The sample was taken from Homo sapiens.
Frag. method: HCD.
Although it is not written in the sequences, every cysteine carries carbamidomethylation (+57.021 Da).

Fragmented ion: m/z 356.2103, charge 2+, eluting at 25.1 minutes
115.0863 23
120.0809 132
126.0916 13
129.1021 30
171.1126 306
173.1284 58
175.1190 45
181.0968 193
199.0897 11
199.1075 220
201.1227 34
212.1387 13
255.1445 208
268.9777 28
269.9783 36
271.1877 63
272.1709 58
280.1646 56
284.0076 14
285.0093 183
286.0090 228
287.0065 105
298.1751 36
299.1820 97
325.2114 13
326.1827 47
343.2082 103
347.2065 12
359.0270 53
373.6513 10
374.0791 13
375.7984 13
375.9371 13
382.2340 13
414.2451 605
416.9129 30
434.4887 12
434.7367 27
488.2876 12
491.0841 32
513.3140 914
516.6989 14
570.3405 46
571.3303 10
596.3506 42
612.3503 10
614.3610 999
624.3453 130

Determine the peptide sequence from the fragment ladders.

Precursor: m/z 356.2103; charge: 2+; neutral mass: 710.406 Da.

From a start of water plus a proton (19.018), the y ions read from the C-terminal end:
y1 175.1190: +156.1012 = R
y2 272.1709: +97.0519 = P
y3 343.2082: +71.0373 = A
y4 414.2451: +71.0369 = A
y5 513.3140: +99.0689 = V
y6 614.3610: +101.0470 = T
MH+ minus the last y ion: 97.05 = P

b series, reading in from the N-terminus, initial value a proton (1.007):
b2 199.1075: +198.1002 = maybe P + T; order not shown
b3 298.1751: +99.0676 = V

Spectrum assigned to PTVAAPR (calc. 710.408 Da).

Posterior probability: 0.99
Peak labels:
| m/z | ion |
|---|---|
| 175.1190 | y1 |
| 272.1709 | y2 |
| 343.2082 | y3 |
| 414.2451 | y4 |
| 513.3140 | y5 |
| 614.3610 | y6 |
| 199.1075 | b2 |
| 298.1751 | b3 |
| 255.1445 | y2-NH3 |
| 326.1827 | y3-NH3 |
| 596.3506 | y6-H2O |
| 181.0968 | b2-H2O |
| 280.1646 | b3-H2O |
| 171.1126 | a2 |
| 347.2065 | parent-H2O²⁺ |
| 173.1284 | internal-TV-CO |
| 201.1227 | internal-TV |